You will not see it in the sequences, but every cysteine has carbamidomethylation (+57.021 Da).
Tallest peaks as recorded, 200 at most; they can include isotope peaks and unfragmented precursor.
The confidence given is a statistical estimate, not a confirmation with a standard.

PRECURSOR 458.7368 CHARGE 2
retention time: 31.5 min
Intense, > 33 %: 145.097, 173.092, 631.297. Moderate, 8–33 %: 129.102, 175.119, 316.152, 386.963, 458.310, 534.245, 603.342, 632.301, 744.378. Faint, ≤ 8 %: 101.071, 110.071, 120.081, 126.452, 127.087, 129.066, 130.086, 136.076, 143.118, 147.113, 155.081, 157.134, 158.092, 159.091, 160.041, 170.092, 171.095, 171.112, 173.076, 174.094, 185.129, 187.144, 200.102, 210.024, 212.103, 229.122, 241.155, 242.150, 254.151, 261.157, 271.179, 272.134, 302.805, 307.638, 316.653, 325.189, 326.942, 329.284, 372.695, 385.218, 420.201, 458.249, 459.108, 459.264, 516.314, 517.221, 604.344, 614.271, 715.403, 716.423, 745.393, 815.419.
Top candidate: TALPNMNR
Chance of being right: 0.99
Alternatives: none close
PTMs: none; Chemical formula: C37H65N13O12S; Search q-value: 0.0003; Measured neutral mass: 915.459 Da; Order taken from the database: M6-N7
Peak identities: a_2 145.097 | b_2-H2O 155.081 | internal AL-CO 157.134 | y_1-NH3 158.092 | b_2 173.092 | b_2 isotope 174.094 | y_1 175.119 | internal AL 185.129 | internal PN 212.103 | y_2-NH3 272.134 | y_5-NH3++ 307.638 | y_5++ 316.152 | y_5++ isotope 316.653 | internal LPN 325.189 | y_6++ 372.695 | y_3 420.201 | y_4-NH3 517.221 | y_4 534.245 | y_5-NH3 614.271 | y_5 631.297 | y_5 isotope 632.301 | y_6 744.378 | y_7 815.419

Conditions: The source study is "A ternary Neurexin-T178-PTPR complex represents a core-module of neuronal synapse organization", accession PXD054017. Species listed for the study: Mus musculus and Rattus norvegicus. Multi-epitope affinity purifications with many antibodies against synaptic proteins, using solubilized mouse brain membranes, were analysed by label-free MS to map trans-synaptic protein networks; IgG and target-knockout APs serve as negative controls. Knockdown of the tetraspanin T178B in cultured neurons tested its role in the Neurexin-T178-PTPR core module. The enzyme used for digestion was trypsin.